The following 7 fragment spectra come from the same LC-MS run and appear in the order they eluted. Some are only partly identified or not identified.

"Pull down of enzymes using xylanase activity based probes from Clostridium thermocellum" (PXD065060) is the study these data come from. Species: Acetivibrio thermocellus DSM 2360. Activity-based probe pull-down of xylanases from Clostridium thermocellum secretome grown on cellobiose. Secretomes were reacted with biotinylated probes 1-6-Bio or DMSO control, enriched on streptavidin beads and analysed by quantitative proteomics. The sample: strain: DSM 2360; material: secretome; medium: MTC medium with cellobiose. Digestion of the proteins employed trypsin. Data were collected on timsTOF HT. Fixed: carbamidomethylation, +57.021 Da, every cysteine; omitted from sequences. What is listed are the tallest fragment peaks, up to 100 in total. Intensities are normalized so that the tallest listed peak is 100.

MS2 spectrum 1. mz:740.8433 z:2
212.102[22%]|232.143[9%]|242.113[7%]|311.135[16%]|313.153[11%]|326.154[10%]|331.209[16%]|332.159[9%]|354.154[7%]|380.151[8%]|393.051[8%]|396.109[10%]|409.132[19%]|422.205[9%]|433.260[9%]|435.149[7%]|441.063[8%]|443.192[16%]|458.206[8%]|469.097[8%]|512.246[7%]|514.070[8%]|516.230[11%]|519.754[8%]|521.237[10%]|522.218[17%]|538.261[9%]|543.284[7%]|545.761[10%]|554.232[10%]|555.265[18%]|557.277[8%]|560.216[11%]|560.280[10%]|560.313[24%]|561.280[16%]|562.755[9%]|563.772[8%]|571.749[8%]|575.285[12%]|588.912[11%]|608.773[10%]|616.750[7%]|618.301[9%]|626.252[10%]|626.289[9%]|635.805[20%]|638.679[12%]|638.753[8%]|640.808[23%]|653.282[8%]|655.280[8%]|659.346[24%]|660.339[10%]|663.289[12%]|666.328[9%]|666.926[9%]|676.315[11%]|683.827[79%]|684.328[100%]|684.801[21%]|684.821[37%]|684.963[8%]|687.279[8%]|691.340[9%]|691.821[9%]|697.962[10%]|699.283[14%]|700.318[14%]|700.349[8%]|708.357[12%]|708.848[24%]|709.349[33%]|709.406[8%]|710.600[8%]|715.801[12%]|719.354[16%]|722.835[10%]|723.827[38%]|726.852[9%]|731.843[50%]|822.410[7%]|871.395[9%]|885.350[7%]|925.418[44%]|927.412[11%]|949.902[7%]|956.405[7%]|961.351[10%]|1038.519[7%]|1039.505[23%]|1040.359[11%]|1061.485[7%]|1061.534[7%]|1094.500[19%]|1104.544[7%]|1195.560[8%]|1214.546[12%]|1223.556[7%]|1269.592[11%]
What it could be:
- NPGSSLW[+31.9898]M[+15.9949]QTVGR, 90%
PTMs: dioxidation on W7 and oxidation on M8 | Error: -3.8 ppm | Protein match: Beta-xylanase (Cthe_1838, A3DGI0) | Protein positions: 371-383 | Organism: Acetivibrio thermocellus | Neutral mass: 1479.672 Da | Order not fixed by the main ion series: G3-S5, W7-M8, Q9-T10, G12-R13
Interpreted peaks: {"232.143": "y2", "331.209": "y3", "560.313": "y5", "925.418": "y7", "1038.519": "y8", "519.754": "y8²⁺", "1269.592": "y11", "683.827": "y12²⁺", "212.102": "b2", "443.192": "b5", "543.284": "y5-NH3", "1061.534": "y9-CH4SO", "1195.560": "y10-NH3", "626.289": "y11-H2O²⁺", "538.261": "b6-H2O", "708.848": "precursor-CH4SO²⁺", "731.843": "precursor-H2O²⁺", "242.113": "PGS internal", "684.328": "y12²⁺ 13C", "709.349": "precursor-CH4SO²⁺ 13C"}

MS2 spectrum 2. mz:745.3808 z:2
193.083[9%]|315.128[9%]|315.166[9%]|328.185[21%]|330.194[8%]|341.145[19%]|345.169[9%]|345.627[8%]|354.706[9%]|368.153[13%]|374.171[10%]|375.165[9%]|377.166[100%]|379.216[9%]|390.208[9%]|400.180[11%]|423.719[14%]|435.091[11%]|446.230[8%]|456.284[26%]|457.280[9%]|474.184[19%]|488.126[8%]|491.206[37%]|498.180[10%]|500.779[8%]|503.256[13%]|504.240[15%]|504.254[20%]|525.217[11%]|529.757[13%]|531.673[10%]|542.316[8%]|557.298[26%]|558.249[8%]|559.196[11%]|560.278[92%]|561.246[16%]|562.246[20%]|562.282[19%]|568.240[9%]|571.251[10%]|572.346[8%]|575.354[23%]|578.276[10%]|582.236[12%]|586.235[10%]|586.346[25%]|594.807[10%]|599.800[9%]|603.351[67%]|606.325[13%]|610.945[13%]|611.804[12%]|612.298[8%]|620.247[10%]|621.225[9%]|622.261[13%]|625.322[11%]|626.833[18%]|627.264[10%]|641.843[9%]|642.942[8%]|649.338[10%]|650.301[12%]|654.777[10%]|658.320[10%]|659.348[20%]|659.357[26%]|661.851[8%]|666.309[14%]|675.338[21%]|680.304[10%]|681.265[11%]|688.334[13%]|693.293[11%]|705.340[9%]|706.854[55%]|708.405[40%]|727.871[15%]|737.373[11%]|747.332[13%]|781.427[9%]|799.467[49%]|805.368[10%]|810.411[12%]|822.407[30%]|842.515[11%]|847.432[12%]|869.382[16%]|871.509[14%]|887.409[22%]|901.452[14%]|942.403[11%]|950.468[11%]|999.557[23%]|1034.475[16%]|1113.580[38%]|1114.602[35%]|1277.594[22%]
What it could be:
- VIDKFPVAENPSSS, 99%
PTMs: none | Error: +0.7 ppm | Protein match: Beta-xylanase (Cthe_0912, A3DDW7) | Protein positions: 790-803 | Organism: Acetivibrio thermocellus | Neutral mass: 1488.747 Da | Order not fixed by the main ion series: V1-I2, P6-V7, P11-S12
Interpreted peaks: {"193.083": "y2", "377.166": "y4", "491.206": "y5", "620.247": "y6", "887.409": "y9", "1034.475": "y10", "1277.594": "y12", "328.185": "b3", "456.284": "b4", "603.351": "b5", "799.467": "b7", "999.557": "b9", "1113.580": "b10", "557.298": "b10²⁺", "649.338": "b12²⁺", "474.184": "y5-NH3", "575.354": "a5", "315.128": "AEN internal", "341.145": "ENP internal"}

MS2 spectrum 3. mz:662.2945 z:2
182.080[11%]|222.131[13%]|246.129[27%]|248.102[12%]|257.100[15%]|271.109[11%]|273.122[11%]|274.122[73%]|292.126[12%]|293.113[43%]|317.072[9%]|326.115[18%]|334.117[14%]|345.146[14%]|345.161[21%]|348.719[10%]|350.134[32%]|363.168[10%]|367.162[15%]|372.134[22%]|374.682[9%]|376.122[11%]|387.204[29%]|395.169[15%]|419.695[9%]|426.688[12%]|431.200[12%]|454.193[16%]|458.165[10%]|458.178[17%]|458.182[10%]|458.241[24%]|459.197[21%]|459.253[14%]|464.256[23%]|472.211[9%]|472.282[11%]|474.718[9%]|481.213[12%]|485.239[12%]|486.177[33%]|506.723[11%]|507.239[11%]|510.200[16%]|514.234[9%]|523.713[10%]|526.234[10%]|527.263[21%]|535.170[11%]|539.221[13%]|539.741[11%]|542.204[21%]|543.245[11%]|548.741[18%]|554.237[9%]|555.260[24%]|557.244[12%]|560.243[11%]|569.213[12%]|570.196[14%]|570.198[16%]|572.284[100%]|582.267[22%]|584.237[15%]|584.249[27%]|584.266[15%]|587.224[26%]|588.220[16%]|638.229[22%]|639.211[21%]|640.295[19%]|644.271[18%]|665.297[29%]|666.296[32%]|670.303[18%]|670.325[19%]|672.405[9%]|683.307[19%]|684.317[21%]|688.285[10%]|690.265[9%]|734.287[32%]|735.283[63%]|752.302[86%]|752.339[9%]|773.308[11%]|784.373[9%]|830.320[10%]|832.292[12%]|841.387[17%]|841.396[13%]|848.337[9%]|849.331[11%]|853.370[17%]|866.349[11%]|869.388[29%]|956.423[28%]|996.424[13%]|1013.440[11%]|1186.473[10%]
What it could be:
- ICLANPNCNTF, 60%
Neutral mass: 1322.574 Da
Interpreted peaks: {"752.302": "y6", "866.349": "y7", "274.122": "b2", "387.204": "b3", "458.241": "b4", "572.284": "b5", "363.168": "y3-H2O", "638.229": "y5-NH3", "734.287": "y6-H2O", "735.283": "y6-NH3", "848.337": "y7-H2O", "555.260": "b5-NH3", "246.129": "a2", "345.161": "CLA internal", "372.134": "PNC internal", "459.197": "CLAN internal", "486.177": "NPNC internal", "587.224": "PNCNT internal"}

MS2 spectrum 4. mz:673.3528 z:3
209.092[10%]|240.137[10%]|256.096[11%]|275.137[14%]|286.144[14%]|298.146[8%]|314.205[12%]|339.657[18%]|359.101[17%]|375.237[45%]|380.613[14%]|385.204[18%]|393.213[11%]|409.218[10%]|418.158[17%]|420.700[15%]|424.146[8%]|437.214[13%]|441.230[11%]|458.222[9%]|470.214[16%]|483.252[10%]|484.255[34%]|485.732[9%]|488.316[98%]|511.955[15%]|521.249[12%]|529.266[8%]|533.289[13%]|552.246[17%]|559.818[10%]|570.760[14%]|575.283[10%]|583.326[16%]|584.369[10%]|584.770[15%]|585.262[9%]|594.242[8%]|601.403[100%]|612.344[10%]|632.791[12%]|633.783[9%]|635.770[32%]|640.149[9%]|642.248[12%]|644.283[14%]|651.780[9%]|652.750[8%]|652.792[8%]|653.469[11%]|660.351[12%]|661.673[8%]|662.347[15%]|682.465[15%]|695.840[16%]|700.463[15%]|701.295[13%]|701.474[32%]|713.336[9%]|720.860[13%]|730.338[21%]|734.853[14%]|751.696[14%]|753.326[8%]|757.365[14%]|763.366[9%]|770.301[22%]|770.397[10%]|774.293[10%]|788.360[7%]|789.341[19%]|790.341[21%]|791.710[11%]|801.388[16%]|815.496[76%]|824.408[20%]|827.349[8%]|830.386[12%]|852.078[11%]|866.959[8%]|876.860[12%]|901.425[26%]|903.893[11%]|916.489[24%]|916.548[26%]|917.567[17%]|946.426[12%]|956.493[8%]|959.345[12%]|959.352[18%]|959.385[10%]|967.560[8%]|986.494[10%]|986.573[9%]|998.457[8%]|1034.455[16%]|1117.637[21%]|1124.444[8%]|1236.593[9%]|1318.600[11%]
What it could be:
- ADVDKN[+0.9840]GSINSTDVLLLSR, 95%
PTMs: deamidation on N6 | Error: +1.9 ppm | Protein match: Beta-xylanase (Cthe_0912, A3DDW7) | Protein positions: 767-785 | Organism: Acetivibrio thermocellus | Neutral mass: 2017.037 Da | Order not fixed by the main ion series: A1-D2, D4-K5, G7-I9, N10-S11, L17-R19
Interpreted peaks: {"375.237": "y3", "488.316": "y4", "601.403": "y5", "700.463": "y6", "815.496": "y7", "916.548": "y8", "1117.637": "y10", "866.959": "y16²⁺", "916.489": "y17²⁺", "286.144": "b3", "529.266": "b5", "644.283": "b6", "901.425": "b9", "1318.600": "b13", "584.369": "y5-NH3", "682.465": "y6-H2O", "998.457": "b10-NH3", "757.365": "b15-NH3²⁺", "314.205": "LLS internal", "418.158": "NSTD internal", "458.222": "DVDK internal"}

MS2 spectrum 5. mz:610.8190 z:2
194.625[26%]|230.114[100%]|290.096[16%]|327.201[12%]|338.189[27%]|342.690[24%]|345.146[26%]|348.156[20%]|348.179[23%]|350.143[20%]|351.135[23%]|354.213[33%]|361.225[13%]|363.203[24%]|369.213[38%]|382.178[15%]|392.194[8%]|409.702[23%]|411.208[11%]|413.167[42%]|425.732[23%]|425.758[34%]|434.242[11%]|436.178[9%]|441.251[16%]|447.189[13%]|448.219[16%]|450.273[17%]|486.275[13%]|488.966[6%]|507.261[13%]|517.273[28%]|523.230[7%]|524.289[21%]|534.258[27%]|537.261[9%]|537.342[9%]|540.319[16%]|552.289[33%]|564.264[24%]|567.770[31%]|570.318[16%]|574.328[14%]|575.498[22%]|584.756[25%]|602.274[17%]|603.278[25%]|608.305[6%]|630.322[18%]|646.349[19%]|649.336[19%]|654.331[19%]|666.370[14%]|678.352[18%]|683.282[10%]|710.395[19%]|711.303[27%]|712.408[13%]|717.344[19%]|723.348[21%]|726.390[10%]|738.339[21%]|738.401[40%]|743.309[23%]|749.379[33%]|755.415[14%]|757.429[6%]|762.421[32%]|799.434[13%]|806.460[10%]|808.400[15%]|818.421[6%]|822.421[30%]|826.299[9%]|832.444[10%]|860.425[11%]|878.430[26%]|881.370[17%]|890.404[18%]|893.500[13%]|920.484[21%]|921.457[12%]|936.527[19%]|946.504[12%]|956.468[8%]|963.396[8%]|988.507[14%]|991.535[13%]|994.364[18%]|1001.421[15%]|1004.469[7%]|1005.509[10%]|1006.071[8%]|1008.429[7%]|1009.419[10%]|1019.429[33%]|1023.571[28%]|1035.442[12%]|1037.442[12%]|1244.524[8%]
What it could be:
- FAYIGPISAAPN, 75%
Neutral mass: 1219.623 Da
Interpreted peaks: {"230.114": "y2", "726.390": "y8", "382.178": "b3", "552.289": "b5", "649.336": "b6", "762.421": "b7", "920.484": "b9", "991.535": "b10", "822.421": "y9-NH3", "524.289": "a5"}

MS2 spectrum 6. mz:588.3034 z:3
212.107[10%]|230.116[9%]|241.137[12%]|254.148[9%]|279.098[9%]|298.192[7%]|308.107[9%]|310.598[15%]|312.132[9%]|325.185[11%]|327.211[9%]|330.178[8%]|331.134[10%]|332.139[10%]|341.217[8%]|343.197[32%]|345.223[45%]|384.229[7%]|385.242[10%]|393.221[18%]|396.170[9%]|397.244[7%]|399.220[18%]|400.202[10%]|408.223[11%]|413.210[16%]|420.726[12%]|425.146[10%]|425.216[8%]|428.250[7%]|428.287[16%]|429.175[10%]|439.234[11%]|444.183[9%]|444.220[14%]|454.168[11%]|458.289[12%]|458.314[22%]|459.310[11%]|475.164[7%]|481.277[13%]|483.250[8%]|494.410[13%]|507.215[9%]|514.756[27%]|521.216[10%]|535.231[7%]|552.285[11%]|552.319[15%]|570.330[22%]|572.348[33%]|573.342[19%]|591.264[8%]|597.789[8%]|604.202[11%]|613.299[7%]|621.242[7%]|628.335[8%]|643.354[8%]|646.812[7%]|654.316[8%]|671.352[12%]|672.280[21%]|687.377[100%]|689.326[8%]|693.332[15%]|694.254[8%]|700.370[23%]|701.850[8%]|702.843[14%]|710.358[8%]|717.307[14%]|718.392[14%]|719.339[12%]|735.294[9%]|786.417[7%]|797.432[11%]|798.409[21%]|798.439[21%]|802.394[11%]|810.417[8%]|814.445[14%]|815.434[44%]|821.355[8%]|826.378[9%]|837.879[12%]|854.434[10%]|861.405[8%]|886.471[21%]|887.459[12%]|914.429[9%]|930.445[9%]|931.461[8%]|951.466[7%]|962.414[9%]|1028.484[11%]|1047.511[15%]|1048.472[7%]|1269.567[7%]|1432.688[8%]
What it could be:
- AASILNFCAQN[+0.9840]NIAVR, 75%
- AASILNFCAQNN[+0.9840]IAVR, 20%
Protein match: Beta-xylanase (Cthe_0912, A3DDW7) | Protein positions: 259-274 | Organism: Acetivibrio thermocellus | Neutral mass: 1761.888 Da
Interpreted peaks under the best match: {"345.223": "y3", "458.314": "y4", "572.348": "y5", "687.377": "y6", "815.434": "y7", "408.223": "y7²⁺", "886.471": "y8", "654.316": "y11²⁺", "230.116": "b3", "343.197": "b4", "570.330": "b6", "327.211": "y3-H2O", "798.409": "y7-NH3", "802.394": "y14-NH3²⁺", "212.107": "b3-H2O", "325.185": "b4-H2O", "552.319": "b6-H2O", "700.370": "b7-NH3", "930.445": "b9-H2O", "341.217": "ILN internal", "385.242": "ASIL internal", "428.250": "SILN internal", "429.175": "AQN[+0.9840]N internal", "535.231": "LNFC internal"}

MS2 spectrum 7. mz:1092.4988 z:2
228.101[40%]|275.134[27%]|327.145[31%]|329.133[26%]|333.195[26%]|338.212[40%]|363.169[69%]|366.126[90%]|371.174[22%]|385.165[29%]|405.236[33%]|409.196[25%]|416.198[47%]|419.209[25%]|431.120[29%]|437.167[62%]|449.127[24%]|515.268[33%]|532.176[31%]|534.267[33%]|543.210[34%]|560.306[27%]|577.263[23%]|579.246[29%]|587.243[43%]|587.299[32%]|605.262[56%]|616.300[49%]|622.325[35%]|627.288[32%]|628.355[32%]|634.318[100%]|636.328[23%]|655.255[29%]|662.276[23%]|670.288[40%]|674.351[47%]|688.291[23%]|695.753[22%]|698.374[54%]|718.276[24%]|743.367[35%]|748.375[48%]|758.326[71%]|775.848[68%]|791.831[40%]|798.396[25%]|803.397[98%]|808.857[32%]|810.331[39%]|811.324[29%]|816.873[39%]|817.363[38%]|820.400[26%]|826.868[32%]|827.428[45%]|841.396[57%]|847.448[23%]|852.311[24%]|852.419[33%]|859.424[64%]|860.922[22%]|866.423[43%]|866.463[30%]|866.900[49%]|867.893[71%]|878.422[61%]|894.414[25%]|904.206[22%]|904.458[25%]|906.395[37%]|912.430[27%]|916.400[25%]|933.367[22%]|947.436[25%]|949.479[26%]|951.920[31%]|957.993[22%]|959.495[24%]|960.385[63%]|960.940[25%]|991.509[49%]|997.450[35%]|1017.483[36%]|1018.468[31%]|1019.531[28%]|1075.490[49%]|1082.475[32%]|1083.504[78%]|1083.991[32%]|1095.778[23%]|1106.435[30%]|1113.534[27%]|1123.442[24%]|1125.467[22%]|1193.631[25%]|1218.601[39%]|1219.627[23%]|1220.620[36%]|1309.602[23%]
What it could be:
- YDSAPATDGSGTALGWTEAWK, 40%
Neutral mass: 2182.983 Da
Interpreted peaks: {"333.195": "y2", "634.318": "y5", "820.400": "y6", "1219.627": "y11", "366.126": "b3", "437.167": "b4", "605.262": "b6", "1123.442": "b12", "515.268": "y4-H2O", "616.300": "y5-H2O", "859.424": "y7-H2O", "816.873": "y16-H2O²⁺", "817.363": "y16-NH3²⁺", "587.243": "b6-H2O", "688.291": "b7-H2O", "577.263": "a6", "1083.504": "precursor-H2O²⁺", "1083.991": "precursor-NH3²⁺"}